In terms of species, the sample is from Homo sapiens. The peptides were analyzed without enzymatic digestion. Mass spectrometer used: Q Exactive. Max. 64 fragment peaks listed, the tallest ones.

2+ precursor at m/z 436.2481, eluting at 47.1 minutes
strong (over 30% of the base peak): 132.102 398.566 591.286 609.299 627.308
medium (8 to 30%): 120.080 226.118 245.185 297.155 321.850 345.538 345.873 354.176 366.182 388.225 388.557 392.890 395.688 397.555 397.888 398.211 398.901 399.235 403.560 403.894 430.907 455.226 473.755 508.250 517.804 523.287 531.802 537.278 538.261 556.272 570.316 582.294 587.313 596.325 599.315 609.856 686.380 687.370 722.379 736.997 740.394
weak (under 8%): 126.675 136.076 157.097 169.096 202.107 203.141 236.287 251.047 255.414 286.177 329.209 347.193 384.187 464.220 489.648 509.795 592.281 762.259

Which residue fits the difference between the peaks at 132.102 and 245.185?
The residue mass of leucine or isoleucine (L/I) is 113.084, which matches the gap of 113.083.

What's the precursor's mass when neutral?
The calculation (m/z − 1.00728) × 2 returns 870.482 Da.

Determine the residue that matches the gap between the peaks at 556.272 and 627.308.
The step is 71.036; alanine (A) has residue mass 71.037 and matches it.

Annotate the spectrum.
132.10 (y1+) | 609.30 (b7-H2O+) | 627.31 (b7+) | 538.26 (b6-H2O+) | 556.27 (b6+) | 722.38 (b8-H2O+) | 245.19 (y2+) | 455.23 (b5+) | 297.16 (PQA internal) | 354.18 (PQAG internal) | 740.39 (b8+) | 599.32 (a7+) | 286.18 (TAL internal)

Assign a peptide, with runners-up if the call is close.
TPQAGTALL [98%]

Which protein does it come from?
Host cell factor 1 (HCFC1, P51610), residues 1400 to 1408.

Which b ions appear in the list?
b5, b6, b7 and b8.

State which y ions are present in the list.
y1 and y2.